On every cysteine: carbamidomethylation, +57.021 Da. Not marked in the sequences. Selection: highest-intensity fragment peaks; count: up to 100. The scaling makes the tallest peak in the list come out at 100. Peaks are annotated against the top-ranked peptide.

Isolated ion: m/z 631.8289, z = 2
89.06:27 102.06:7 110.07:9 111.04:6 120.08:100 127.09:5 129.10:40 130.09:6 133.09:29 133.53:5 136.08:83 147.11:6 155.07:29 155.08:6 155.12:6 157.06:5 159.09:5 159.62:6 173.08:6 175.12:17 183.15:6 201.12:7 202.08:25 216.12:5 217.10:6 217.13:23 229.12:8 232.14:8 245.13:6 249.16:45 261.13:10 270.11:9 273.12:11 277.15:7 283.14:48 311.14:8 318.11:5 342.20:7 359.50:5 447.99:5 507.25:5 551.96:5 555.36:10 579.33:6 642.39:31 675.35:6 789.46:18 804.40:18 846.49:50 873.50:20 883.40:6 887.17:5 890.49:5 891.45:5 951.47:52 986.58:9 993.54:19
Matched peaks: 120.08 = F immonium, 175.12 = y1, 232.14 = y2, 270.11 = b3, 555.36 = y5, 642.39 = y6, 789.46 = y7, 846.49 = y8, 993.54 = y9
Assignment: DGPFGFSPIIGR [very high, 99%]
Modifications: none; Calculated monoisotopic mass: 1261.6455 Da; Explained intensity: 28%; Protein match: Neuropilin and tolloid-like protein 1 (NETO1, Q8TDF5); Position in protein: 105-116; Species: Homo sapiens; Residues the ladder does not order: D1-P3, P8-I10

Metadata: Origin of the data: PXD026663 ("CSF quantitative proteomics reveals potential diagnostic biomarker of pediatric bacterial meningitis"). Species of origin: Homo sapiens. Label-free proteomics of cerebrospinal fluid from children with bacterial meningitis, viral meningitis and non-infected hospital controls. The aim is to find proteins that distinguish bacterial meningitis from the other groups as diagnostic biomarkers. Conditions of this sample: material: cerebrospinal fluid. Digestion: trypsin. Instrument = Q Exactive. Fragment m/z values are singly charged equivalents where a charge could be assigned, and as recorded otherwise.